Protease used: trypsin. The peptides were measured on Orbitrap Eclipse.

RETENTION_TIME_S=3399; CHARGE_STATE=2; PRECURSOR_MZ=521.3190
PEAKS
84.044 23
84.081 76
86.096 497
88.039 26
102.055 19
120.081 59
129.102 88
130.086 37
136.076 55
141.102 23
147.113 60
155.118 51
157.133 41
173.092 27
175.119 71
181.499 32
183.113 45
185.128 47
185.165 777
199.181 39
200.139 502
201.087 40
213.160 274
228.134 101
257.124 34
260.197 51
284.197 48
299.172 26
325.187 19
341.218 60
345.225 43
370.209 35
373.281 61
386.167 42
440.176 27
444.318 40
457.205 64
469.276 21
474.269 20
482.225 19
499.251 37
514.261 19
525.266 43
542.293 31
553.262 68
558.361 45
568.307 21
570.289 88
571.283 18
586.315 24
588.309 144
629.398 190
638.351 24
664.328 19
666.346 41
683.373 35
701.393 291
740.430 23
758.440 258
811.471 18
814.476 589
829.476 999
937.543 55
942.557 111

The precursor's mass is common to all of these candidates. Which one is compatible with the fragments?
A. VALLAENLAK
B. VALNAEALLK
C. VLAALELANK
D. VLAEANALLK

D, VLAEANALLK.

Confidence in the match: secure
Identified fragments:
84.04 → imm. E-H2O
84.08 → imm. K-NH3
86.10 → imm. L/I
102.06 → imm. E
129.10 → y1-H2O
130.09 → y1-NH3
147.11 → y1
157.13 → internal-LA-CO
173.09 → internal-AE-CO
185.13 → internal-LA
185.17 → a2
201.09 → internal-AE
213.16 → b2
257.12 → internal-ANA
260.20 → y2
284.20 → b3
299.17 → internal-NAL
370.21 → internal-ANAL
373.28 → y3
386.17 → internal-AEAN
444.32 → y4
558.36 → y5
629.40 → y6
740.43 → y7-H2O
758.44 → y7
811.47 → y8-H2O
829.48 → y8
942.56 → y9